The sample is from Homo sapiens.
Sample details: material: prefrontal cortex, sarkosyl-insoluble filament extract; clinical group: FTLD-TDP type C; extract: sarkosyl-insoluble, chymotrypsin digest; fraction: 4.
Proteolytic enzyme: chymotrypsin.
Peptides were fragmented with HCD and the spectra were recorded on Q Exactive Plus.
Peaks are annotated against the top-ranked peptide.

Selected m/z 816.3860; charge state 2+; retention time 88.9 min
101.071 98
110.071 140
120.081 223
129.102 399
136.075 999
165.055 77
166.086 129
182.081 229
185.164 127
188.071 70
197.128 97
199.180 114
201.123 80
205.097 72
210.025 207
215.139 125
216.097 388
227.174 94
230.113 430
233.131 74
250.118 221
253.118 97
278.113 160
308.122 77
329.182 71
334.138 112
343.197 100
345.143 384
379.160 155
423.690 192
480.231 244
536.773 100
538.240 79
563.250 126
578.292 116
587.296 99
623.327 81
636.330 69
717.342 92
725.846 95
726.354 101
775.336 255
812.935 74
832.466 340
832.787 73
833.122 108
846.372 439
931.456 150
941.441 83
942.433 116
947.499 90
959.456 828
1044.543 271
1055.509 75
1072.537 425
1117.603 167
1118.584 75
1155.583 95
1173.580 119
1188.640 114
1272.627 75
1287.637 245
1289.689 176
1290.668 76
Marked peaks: 182.081 y1; 345.143 y2; 563.250 b4; 775.336 b6; 846.372 b7; 423.690 b7^2; 959.456 b8; 480.231 b8^2; 1072.537 b9; 536.773 b9^2; 1173.580 b10; 587.296 b10^2; 1287.637 b11; 725.846 b12^2; 941.441 b8-H2O; 942.433 b8-NH3; 1055.509 b9-NH3; 1155.583 b10-H2O; 578.292 b10-H2O^2; 717.342 b12-NH3^2; 101.071 a1; 931.456 a8; 1044.543 a9; 197.128 internal IT-H2O; 199.180 internal LI-CO; 215.139 internal IT; 216.097 internal TN; 227.174 internal LI; 250.118 internal NY-CO; 278.113 internal NY; 329.182 internal ITN; 379.160 internal TNY; 136.075 Imm-Y; 726.354 b12^2 M+1
Leading candidate: QRDYPDALITNYY
Estimated probability: 99%
Also possible: nothing close
PTMs: none
Precursor error: -3.2 ppm
Bond coverage: 8 of 12
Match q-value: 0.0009
From protein: Mitochondrial inner membrane protein Mpv17 (MPV17, P39210)
Organism: Homo sapiens
Observed mass: 1630.757 Da
Residues the ladder does not order: Q1-Y4, P5-D6